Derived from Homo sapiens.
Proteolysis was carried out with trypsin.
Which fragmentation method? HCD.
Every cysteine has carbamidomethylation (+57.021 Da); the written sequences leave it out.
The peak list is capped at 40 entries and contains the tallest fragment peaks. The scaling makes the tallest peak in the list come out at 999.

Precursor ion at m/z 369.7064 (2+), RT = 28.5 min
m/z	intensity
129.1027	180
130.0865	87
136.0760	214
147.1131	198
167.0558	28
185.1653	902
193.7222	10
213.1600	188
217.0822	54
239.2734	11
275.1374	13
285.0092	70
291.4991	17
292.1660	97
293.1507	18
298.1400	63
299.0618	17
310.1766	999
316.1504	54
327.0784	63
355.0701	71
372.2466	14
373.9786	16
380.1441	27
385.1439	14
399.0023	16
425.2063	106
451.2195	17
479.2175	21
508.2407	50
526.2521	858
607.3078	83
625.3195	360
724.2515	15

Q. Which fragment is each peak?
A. 129.1027 (y1-H2O), 130.0865 (y1-NH3), 136.0760 (Imm-Y), 147.1131 (y1), 185.1653 (a2), 213.1600 (b2), 217.0822 (int. TD), 292.1660 (y2-H2O), 293.1507 (y2-NH3), 298.1400 (int. VTD-H2O), 310.1766 (y2), 316.1504 (int. VTD), 380.1441 (int. TDY), 425.2063 (y3), 479.2175 (int. VTDY), 508.2407 (y4-H2O), 526.2521 (y4), 607.3078 (y5-H2O), 625.3195 (y5)

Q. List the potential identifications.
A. LVTDYK (0.99)

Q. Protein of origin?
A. All-trans-retinol dehydrogenase [NAD(+)] ADH4 (ADH4, P08319), residues 337 to 342.

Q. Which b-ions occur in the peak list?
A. b2.

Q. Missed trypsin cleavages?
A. Zero.

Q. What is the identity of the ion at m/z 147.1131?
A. The m/z 147.1131 peak is y1, meaning the last residue (K), charge 1+.